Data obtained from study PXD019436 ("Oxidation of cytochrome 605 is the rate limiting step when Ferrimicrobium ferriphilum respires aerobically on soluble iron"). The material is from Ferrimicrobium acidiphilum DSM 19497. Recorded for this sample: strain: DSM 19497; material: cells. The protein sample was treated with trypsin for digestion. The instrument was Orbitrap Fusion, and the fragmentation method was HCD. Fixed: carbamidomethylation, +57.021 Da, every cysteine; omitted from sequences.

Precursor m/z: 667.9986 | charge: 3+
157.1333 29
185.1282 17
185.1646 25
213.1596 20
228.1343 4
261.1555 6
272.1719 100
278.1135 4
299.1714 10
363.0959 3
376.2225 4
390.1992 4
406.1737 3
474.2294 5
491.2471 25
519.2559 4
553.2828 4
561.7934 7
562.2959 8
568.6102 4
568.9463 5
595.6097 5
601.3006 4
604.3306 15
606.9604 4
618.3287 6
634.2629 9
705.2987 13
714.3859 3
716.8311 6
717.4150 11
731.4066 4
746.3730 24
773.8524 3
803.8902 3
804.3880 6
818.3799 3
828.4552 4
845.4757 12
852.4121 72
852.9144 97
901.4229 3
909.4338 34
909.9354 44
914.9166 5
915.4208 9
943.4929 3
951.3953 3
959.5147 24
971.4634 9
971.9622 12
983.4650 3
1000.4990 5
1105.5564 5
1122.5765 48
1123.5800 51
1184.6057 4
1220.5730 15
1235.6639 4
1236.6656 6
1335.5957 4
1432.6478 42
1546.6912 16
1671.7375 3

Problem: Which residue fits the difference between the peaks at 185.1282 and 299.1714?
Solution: The difference is 114.0432, which corresponds to asparagine (N), residue mass 114.0429.

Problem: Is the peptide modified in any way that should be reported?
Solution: Nope.

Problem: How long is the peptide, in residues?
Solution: It contains 18 residues.

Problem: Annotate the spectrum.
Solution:
a2 157.13
b2 185.13
y2 272.17
b3 299.17
int. CSD 363.10
y4 474.23
y15^3 568.61
y15^3 isotope 568.95
y5 634.26
y6 705.30
y13^2 746.37
y14^2 803.89
y7 818.38
y15^2 852.41
y15^2 isotope 852.91
y16^2 909.43
y16^2 isotope 909.94
b11 1184.61

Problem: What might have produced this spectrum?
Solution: ALNPDLRPGSYLACSDPR - 0.99